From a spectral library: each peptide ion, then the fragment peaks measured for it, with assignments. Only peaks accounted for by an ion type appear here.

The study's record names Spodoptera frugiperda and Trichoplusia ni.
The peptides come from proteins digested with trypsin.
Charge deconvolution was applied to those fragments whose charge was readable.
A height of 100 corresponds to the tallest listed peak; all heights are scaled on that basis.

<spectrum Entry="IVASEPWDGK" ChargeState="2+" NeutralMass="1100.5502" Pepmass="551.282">
<mz>143.118 171.113 185.165 204.135 213.160 256.145 284.141 284.197 319.161 399.167 456.188 505.242 584.284 602.294 713.326 731.337 800.358 818.369 871.396 889.406 970.470 988.475</mz>
<intensity>1 1 53 4 24 2 3 3 8 13 2 3 6 56 5 5 1 21 7 100 2 16</intensity>
<ion>"int VA-28" "int VA" "a2" "y2" "b2" "int PW-28" "int PW" "b3" "y3" "int PWD" "int PWDG" "y4" "y5-18" "y5" "y6-18" "y6" "y7-18" "y7" "y8-18" "y8" "y9-18" "y9"</ion>
</spectrum>
Confidence in the match: 0.99

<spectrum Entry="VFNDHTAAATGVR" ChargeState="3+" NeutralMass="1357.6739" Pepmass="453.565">
<mz>120.081 158.093 175.119 219.149 225.098 230.077 239.114 247.144 253.093 262.118 314.181 331.208 367.136 377.147 415.232 432.257 468.182 503.294 514.204 574.331 645.369 728.403 746.417 767.343 856.390 865.463 883.477 980.491 998.499 1094.531 1112.546 1241.603 1259.613</mz>
<intensity>50 4 14 39 4 2 7 6 10 5 3 14 10 3 4 23 10 29 9 50 81 10 100 2 4 49 47 13 24 32 35 46 74</intensity>
<ion>"F immonium" "y1-17" "y1" "a2" "int DH-28" "int ND" "int HT" "b2" "int DH" "int FN" "y3-17" "y3" "int NDH" "int FND" "y4-17" "y4" "int NDHT" "y5" "int FNDH" "y6" "y7" "y8-18" "y8" "b7-18" "b8" "y9-18" "y9" "y10-18" "y10" "y11-18" "y11" "y12-18" "y12"</ion>
</spectrum>
Confidence in the match: 0.99

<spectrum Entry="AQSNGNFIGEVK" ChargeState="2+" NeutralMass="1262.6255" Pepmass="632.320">
<mz>120.081 129.102 130.087 147.112 183.076 200.104 432.245 545.336 587.799 692.403 977.507 1064.541</mz>
<intensity>3 4 6 21 31 28 25 6 8 15 19 100</intensity>
<ion>"F immonium" "y1-18" "y1-17" "y1" "b2-17" "b2" "y4" "y5" "y11-18^2" "y6" "y9" "y10"</ion>
</spectrum>
Confidence in the match: 0.99

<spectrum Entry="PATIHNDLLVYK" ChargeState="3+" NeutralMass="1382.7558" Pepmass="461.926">
<mz>129.102 130.087 136.076 141.102 147.113 169.097 227.175 252.136 270.145 292.167 310.176 342.202 343.161 352.196 355.235 365.221 367.134 383.229 409.247 456.248 480.220 492.293 520.288 522.331 634.330 635.408 731.344 749.358 750.435 834.449 845.424 862.443 864.482 957.511 958.502 975.530 1001.540 1074.590 1114.625 1215.674 1286.713</mz>
<intensity>30 30 63 23 44 15 5 7 18 9 73 5 15 6 8 8 8 8 21 16 8 5 27 17 7 9 6 100 14 32 11 84 36 5 11 57 74 7 8 14 33</intensity>
<ion>"y1-18" "y1-17" "Y immonium" "a2" "y1" "b2" "int LL" "b3-18" "b3" "y2-18" "y2" "int DLL" "int NDL" "int TIH" "a4" "b4-18" "int HND" "b4" "y3" "parent-17^3" "int IHND" "a5" "b5" "y4" "b6" "y5" "b7-18" "b7" "y6" "a8" "b8-17" "b8" "y7" "b9-18" "b9-17" "b9" "y8" "b10" "y9" "y10" "y11"</ion>
</spectrum>
Confidence in the match: 0.99